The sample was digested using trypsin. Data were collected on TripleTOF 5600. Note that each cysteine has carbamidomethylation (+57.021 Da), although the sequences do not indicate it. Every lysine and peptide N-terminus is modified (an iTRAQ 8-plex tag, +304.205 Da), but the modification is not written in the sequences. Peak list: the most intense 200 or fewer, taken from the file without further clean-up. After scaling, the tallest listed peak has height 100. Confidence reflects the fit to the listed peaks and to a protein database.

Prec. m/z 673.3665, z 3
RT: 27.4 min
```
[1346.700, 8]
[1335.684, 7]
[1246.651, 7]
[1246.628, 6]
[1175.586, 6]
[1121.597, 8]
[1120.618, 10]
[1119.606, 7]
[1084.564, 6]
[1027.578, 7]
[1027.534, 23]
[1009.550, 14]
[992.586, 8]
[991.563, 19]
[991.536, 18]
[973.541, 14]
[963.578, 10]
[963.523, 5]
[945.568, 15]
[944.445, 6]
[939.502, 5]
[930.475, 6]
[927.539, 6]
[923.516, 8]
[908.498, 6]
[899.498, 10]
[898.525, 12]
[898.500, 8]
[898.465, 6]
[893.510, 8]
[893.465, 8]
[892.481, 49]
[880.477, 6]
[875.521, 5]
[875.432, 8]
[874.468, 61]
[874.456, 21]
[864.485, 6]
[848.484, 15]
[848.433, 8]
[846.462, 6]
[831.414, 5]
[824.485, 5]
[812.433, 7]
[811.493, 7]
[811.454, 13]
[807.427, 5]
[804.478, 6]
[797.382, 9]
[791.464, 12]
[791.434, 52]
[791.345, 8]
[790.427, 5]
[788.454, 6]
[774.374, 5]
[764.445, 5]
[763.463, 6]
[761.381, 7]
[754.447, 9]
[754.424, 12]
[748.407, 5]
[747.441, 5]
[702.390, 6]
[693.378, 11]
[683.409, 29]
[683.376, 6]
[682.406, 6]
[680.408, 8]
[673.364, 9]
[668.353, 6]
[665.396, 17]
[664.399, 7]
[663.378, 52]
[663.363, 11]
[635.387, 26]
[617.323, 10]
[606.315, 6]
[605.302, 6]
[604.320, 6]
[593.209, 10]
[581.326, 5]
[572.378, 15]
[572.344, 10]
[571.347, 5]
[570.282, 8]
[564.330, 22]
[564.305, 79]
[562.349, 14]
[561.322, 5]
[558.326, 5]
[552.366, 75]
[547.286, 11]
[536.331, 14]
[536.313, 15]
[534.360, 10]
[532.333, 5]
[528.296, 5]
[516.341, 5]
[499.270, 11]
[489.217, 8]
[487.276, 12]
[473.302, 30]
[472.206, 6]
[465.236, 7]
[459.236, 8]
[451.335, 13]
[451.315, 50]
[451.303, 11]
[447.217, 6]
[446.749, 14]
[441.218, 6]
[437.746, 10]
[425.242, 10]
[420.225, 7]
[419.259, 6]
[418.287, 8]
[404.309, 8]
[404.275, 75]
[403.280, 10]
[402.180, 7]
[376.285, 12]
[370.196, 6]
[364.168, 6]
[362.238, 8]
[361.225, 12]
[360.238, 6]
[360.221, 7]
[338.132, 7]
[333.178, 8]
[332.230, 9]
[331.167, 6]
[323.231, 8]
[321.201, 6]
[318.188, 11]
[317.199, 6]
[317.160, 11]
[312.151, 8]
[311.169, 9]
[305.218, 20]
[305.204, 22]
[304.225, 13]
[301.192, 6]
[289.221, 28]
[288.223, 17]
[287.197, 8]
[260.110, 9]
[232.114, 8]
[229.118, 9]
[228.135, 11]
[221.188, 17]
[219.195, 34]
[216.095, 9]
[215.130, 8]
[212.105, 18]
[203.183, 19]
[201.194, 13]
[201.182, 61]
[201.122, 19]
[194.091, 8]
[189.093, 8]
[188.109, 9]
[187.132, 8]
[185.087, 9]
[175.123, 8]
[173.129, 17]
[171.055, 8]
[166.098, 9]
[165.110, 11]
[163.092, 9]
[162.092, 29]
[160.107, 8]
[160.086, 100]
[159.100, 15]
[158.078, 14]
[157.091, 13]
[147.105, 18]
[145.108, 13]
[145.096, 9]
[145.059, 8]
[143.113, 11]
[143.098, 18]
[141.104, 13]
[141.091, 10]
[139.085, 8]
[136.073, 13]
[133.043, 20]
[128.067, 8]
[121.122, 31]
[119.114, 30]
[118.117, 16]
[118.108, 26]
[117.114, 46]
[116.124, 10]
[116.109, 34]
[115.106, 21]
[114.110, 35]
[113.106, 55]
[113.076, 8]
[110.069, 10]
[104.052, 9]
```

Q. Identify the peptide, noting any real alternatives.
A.
* VCVQTVESGAMTK - 99%

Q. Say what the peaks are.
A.
m/z 451.315: y1
m/z 552.366: y2
m/z 683.409: y3
m/z 754.447: y4
m/z 811.454: y5
m/z 898.500: y6
m/z 1027.534: y7
m/z 404.275: b1
m/z 564.305: b2
m/z 663.378: b3
m/z 791.434: b4
m/z 892.481: b5
m/z 991.563: b6
m/z 1120.618: b7
m/z 1335.684: b10
m/z 534.360: y2-H2O
m/z 665.396: y3-H2O
m/z 880.477: y6-H2O
m/z 874.468: b5-H2O
m/z 973.541: b6-H2O
m/z 1246.628: b9-H2O
m/z 376.285: a1
m/z 536.313: a2
m/z 635.387: a3
m/z 864.485: a5
m/z 673.364: prec³⁺
m/z 216.095: internal-SGA
m/z 104.052: Imm-M
m/z 133.043: Imm-C(cam)
m/z 113.106: reporter ion
m/z 114.110: reporter ion
m/z 115.106: reporter ion
m/z 116.109: reporter ion
m/z 117.114: reporter ion
m/z 118.108: reporter ion
m/z 118.117: reporter ion
m/z 119.114: reporter ion
m/z 121.122: reporter ion

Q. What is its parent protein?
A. Isocitrate dehydrogenase [NADP], mitochondrial (Idh2, P54071), residues 401 to 413.

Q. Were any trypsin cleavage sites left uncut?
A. Count: 0.

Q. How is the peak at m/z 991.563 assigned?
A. Peak m/z 991.563 -> b6: the first 6 residues (VCVQTV), charge 1+.

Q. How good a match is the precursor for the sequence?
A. That is an error of -1.0 ppm, since the calculated m/z is 673.3672.